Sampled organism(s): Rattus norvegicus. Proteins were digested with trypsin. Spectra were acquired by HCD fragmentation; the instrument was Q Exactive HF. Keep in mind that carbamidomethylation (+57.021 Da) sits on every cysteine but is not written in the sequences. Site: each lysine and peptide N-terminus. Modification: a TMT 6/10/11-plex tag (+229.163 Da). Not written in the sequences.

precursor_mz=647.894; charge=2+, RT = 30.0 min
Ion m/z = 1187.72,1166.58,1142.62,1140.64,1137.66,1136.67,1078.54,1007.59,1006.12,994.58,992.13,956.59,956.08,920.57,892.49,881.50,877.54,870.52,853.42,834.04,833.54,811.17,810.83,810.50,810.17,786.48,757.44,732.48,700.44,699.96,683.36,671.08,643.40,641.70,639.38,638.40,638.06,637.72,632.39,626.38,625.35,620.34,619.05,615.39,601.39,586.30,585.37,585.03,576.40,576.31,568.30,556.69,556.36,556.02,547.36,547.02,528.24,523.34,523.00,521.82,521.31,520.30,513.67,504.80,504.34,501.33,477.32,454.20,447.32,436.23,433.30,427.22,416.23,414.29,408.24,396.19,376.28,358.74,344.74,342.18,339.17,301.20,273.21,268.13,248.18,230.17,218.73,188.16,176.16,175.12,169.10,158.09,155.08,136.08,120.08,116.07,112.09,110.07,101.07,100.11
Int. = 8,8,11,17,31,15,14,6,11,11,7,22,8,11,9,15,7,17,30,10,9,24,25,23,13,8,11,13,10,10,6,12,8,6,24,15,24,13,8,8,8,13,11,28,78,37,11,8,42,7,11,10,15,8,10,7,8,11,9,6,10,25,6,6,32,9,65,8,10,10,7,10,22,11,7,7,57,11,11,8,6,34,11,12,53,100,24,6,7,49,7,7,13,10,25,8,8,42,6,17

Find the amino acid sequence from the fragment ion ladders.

Precursor m/z 647.894, charge 2+, neutral mass 1293.773 Da.

With water plus a proton (19.018) as the starting point, the y ladder from the C-terminus reads:
y1 175.12: +156.10 = R
y? 881.50: +706.38 = a gap that this step does not resolve
y? 994.58: +113.08 = L/I
Going from the last y ion to the whole peptide (MH+): 300.20 = A with the terminal +229.16

The b ions, taken from the N-terminus, build up from a proton (1.007):
b1 301.20: +300.19 = A with the terminal +229.16
b2 414.29: +113.09 = L/I
b3 501.33: +87.04 = S
b5 643.40: +142.07 = a gap consistent with A + A
b6 757.44: +114.04 = N
b7 870.52: +113.08 = L/I
b8 1007.59: +137.07 = H
From: last b ion; to: whole peptide (MH+ - H2O); difference: 269.18 = maybe L/I + R; order not shown

Between the cleavages of b 1007.59 and y 175.12, by the precursor mass: 113.08 = L/I

These singly charged ions give only part of the sequence: ALS[142.07]NLHLR. Read L as L or I.

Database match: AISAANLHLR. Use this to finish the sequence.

142.07 = AA (calculated 142.074)
Its calculated mass is 1293.772 Da, and the precursor gives 1293.773.

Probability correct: 99%
Annotated peaks:
175.12 → y1
881.50 → y8
994.58 → y9
301.20 → b1
414.29 → b2
501.33 → b3
643.40 → b5
757.44 → b6
870.52 → b7
1007.59 → b8
158.09 → y1-NH3
408.24 → y3-NH3
521.31 → y4-NH3
273.21 → a1
639.38 → precursor-NH3++
110.07 → H immonium
112.09 → R-NH3 immonium
230.17 → intact tag
Further peaks fit a co-eluting peptide: EKPVEKPAVSTGVVTK [z=4] - y1 376.28, y2 477.32, y3 576.40, y5 732.48, y6 833.54, y7 920.57, y10 1187.72